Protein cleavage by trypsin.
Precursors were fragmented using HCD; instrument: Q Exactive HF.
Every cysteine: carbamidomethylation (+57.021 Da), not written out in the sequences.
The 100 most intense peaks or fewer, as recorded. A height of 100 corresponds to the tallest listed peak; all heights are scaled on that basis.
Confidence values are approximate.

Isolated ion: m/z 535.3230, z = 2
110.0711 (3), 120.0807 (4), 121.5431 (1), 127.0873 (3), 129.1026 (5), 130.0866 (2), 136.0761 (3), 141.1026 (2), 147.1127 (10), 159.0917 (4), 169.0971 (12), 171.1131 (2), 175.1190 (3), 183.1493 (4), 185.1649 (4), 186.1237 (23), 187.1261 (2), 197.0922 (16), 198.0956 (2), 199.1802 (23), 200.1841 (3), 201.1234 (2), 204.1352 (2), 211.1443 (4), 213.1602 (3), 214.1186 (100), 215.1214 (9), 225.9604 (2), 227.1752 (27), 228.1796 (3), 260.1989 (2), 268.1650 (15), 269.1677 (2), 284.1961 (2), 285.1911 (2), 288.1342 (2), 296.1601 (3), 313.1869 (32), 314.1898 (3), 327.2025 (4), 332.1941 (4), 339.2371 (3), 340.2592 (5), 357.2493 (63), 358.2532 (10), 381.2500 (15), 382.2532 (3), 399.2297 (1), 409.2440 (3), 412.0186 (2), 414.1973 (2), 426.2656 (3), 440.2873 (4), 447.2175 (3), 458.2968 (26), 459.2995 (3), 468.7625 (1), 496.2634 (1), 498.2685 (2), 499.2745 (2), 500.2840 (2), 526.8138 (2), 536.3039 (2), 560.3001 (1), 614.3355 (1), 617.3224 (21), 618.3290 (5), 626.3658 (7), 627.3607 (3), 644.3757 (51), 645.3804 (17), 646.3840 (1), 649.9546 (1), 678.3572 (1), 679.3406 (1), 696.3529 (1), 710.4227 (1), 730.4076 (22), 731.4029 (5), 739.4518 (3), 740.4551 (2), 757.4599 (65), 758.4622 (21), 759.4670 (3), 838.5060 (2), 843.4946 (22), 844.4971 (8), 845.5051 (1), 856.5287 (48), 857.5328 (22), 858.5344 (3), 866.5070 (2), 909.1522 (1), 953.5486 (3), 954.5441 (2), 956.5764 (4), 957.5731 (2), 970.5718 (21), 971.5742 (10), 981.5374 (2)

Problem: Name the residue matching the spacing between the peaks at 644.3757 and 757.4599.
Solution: The spacing of 113.0842 matches leucine or isoleucine (L/I), whose residue mass is 113.0841.

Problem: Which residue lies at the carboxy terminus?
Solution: Lysine [K].

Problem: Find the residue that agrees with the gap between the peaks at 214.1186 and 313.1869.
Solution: Gap 99.0683: valine (V), residue mass 99.0684.

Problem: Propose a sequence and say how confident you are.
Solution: VNVLWTPLK
Chance of being right: 0.99

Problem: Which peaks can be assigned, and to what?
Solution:
mz,ion
147.1127,y1
260.1989,y2
357.2493,y3
458.2968,y4
644.3757,y5
757.4599,y6
856.5287,y7
970.5718,y8
214.1186,b2
313.1869,b3
129.1026,y1-18
130.0866,y1-17
339.2371,y3-18
440.2873,y4-18
626.3658,y5-18
739.4518,y6-18
953.5486,y8-17
197.0922,b2-17
296.1601,b3-17
409.2440,b4-17
186.1237,a2
285.1911,a3
526.8138,precursor-17(2+)
183.1493,internal-PL-28
185.1649,internal-VL-28
211.1443,internal-PL
213.1602,internal-VL
288.1342,internal-WT
327.2025,internal-NVL
498.2685,internal-LWTP
500.2840,internal-VLWT
159.0917,immonium W
187.1261,a2+i
198.0956,b2-17+i
215.1214,b2+i
314.1898,b3+i
358.2532,y3+i
459.2995,y4+i
645.3804,y5+i
646.3840,y5+2i
740.4551,y6-18+i
758.4622,y6+i
759.4670,y6+2i
857.5328,y7+i
858.5344,y7+2i
954.5441,y8-17+i
971.5742,y8+i

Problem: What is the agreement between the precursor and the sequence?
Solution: We calculate m/z 535.3239, so the error is -1.6 ppm.

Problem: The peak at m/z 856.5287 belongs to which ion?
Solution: The identity of the m/z 856.5287 peak is y7: the last 7 residues (VLWTPLK), charge 1+.

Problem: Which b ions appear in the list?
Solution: b2 and b3.

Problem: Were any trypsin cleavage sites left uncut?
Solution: The peptide contains none.